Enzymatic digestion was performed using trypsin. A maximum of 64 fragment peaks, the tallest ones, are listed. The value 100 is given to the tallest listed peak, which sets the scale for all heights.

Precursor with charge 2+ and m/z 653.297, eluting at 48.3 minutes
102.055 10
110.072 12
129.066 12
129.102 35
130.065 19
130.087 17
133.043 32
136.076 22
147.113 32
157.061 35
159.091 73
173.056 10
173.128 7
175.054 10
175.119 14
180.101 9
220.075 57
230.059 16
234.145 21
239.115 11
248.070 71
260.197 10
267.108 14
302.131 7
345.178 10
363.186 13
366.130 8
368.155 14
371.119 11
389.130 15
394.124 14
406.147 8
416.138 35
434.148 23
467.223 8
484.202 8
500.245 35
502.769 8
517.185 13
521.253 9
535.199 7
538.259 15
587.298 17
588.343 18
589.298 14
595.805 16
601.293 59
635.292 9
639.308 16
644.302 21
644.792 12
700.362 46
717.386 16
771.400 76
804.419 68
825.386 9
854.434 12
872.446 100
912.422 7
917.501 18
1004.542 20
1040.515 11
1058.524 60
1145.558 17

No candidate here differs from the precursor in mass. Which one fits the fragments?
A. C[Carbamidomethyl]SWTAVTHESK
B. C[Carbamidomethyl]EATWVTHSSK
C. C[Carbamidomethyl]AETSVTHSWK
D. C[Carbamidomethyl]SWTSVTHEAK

A
Matches among the b and y ions: 13 for A, 3 for B, 2 for C and 8 for D.

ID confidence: 99%
Explained peaks:
m/z 102.055: imm(E)
m/z 110.072: imm(H)
m/z 129.102: y1-H2O
m/z 130.087: y1-NH3
m/z 133.043: a1
m/z 147.113: y1
m/z 159.091: imm(W)
m/z 220.075: a2
m/z 230.059: b2-H2O
m/z 234.145: y2
m/z 239.115: internal-TH
m/z 248.070: b2
m/z 267.108: internal-HE
m/z 345.178: y3-H2O
m/z 363.186: y3
m/z 368.155: internal-THE
m/z 416.138: b3-H2O
m/z 434.148: b3
m/z 467.223: internal-VTHE
m/z 500.245: y4
m/z 517.185: b4-H2O
m/z 521.253: y9-NH3(2+)
m/z 535.199: b4
m/z 601.293: y5
m/z 700.362: y6
m/z 771.400: y7
m/z 854.434: y8-H2O
m/z 872.446: y8
m/z 1040.515: y9-H2O
m/z 1058.524: y9
m/z 1145.558: y10